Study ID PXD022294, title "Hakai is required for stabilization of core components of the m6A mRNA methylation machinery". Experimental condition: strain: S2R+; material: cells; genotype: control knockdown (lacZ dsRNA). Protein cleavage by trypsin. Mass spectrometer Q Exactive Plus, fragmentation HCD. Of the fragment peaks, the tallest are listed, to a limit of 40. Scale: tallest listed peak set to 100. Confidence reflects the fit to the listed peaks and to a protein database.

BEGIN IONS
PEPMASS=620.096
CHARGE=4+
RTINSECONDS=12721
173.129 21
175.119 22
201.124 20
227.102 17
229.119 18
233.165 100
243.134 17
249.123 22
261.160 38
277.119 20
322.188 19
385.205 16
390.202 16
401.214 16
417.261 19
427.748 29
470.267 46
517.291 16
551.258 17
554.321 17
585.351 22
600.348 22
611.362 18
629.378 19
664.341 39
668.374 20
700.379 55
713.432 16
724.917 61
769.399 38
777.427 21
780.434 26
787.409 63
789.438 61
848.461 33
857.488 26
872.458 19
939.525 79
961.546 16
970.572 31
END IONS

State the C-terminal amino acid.
It is lysine (K).

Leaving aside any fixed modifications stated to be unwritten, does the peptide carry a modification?
None to report.

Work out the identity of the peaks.
173.13 y3++ +VVK, 629.38 y5 +FH, 857.49 y7 +LD, 970.57 y8 +L, 554.32 y9++ +H, 668.37 y11++ +DL, 724.92 y12++ +I, 789.44 y13++ +E, 777.43 y20+++, 417.26 b3 +FRL, 585.35 b5 +PA, 700.38 b6 +D, 787.41 b7 +S, 780.43 y13-H2O++, 769.40 b7-H2O, 385.21 b7-H2O++, 201.12 int. SL, 229.12 int. ID, 243.13 int. LE

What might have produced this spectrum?
FRLPADSLEIDLHLLDFHVVK, probability 99%

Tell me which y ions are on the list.
y3, y5, y7, y8, y9, y11, y12, y13 and y20.

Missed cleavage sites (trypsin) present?
Cleavage did not occur after R2; the total is 1.